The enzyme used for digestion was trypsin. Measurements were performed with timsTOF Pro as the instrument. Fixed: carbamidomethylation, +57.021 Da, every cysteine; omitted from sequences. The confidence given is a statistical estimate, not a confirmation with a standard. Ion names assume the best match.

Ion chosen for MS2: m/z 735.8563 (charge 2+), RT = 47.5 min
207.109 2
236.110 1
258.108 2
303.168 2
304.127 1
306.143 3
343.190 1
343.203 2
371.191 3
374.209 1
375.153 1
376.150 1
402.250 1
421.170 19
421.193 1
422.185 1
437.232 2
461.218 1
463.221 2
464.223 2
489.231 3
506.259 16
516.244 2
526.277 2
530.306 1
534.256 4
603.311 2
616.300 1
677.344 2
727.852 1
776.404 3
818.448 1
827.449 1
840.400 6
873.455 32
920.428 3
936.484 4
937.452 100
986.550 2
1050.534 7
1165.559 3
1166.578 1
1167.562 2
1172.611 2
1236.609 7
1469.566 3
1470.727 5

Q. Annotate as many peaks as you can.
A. 207.109 is a2; 258.108 is internal-AAD; 306.143 is b3; 371.191 is internal-AADI; 374.209 is internal-IPY; 402.250 is y3; 421.170 is b4; 489.231 is internal-DIPY; 506.259 is a5; 516.244 is b5-H2O; 530.306 is y4; 534.256 is b5; 677.344 is y5; 776.404 is y6-CH4SO; 840.400 is y6; 873.455 is y7-CH4SO; 920.428 is y7-NH3; 937.452 is y7; 1050.534 is y8; 1165.559 is y9; 1236.609 is y10

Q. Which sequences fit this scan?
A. YAADIPYM(ox)QNLR
Estimated confidence: firm, 99%

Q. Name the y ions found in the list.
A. y3, y4, y5, y6, y7, y8, y9 and y10.

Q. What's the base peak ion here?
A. The ion at m/z 937.452 is y7, corresponding to the last 7 residues (PYMQNLR), charge 1+.